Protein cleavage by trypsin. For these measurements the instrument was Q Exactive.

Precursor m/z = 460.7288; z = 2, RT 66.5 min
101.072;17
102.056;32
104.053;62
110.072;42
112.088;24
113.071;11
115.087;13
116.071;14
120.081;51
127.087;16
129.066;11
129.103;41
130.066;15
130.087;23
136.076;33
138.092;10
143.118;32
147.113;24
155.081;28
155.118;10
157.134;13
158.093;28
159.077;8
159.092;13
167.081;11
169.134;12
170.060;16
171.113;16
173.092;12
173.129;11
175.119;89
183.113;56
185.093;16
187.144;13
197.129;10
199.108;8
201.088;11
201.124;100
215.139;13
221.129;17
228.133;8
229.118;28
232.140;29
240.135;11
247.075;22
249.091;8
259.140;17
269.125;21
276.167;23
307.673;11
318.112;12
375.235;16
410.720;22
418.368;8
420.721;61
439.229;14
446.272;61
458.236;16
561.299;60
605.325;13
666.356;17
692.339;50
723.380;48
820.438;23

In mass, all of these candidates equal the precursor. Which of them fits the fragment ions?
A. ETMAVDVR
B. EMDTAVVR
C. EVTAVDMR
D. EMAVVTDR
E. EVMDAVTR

E
Matches (b and y ions) = 1 for A, 1 for B, 3 for C, 1 for D and 7 for E.

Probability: 0.99
Interpreted peaks:
a1+ 102.056
Imm-M 104.053
Imm-R-NH3 112.088
y1-NH3+ 158.093
y1+ 175.119
a2+ 201.124
b2+ 229.118
y2-NH3+ 259.140
y2+ 276.167
internal-MDA 318.112
y3+ 375.235
y4+ 446.272
y5+ 561.299
y6+ 692.339